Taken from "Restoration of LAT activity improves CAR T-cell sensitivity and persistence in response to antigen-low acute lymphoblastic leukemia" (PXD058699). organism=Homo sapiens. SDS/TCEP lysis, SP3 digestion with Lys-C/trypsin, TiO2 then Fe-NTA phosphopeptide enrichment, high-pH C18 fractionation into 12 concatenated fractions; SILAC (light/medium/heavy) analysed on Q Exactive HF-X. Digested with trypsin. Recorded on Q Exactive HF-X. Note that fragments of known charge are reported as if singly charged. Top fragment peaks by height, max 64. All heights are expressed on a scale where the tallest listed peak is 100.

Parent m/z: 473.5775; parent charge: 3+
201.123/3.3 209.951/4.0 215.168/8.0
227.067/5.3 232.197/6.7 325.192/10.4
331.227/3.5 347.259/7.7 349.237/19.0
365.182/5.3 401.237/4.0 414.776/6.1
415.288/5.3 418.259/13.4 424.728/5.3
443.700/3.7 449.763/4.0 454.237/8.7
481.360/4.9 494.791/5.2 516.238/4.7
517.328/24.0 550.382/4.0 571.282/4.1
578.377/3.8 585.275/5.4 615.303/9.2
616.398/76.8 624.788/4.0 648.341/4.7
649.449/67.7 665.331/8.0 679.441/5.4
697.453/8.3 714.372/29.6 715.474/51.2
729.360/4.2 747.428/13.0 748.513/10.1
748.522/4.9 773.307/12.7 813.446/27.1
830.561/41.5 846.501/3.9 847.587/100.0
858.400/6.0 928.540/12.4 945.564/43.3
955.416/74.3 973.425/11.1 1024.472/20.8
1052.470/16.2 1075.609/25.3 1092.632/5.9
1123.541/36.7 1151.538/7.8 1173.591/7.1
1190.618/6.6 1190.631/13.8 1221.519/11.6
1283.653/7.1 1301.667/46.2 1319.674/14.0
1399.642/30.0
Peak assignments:
y3 325.192
y7++ 365.182
y5 571.282
y7 729.360
y8 858.400
Ranked matches:
1. TK[Label:2H(4)]ETPEGTVM[Oxidation]SGR[Label:13C(6)], 50%
2. anything else, 50%
Neutral mass: 1417.711 Da